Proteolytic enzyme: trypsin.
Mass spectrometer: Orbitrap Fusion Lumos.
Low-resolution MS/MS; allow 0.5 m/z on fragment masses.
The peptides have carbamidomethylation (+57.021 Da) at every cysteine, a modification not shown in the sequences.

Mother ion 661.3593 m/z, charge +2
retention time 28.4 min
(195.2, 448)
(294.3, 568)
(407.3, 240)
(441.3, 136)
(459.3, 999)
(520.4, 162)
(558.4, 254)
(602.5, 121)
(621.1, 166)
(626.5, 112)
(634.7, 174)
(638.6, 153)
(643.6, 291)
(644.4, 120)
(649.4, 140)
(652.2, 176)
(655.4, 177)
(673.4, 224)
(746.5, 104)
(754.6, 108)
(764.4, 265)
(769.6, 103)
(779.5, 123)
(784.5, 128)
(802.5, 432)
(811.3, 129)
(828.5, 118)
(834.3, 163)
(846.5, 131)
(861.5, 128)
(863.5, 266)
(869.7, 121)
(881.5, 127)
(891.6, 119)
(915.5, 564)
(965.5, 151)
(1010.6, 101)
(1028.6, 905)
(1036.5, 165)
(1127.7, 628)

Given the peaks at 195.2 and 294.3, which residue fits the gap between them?
Here the gap is 99.1, a match for valine (V) with its residue mass of 99.1.

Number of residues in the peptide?
13 amino acid residues.

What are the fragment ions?
y5 459.3, y6 558.4, y7 673.4, y8 802.5, y9 915.5, y10 1028.6, y11 1127.7, b2 195.2, b3 294.3, b4 407.3, b5 520.4, b6 649.4, b7 764.4, b8 863.5, y5-H2O 441.3, y7-H2O 655.4, b7-H2O 746.5, precursor-H2O²⁺ 652.2

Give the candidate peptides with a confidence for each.
GHVLLEDVPGTGK
Estimated confidence: 99%

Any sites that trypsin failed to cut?
It has none.

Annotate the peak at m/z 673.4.
The peak at m/z 673.4 is assigned to y7, which represents the last 7 residues (DVPGTGK), charge 1+.

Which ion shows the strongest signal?
Peak m/z 459.3 -> y5: the last 5 residues (PGTGK), charge 1+.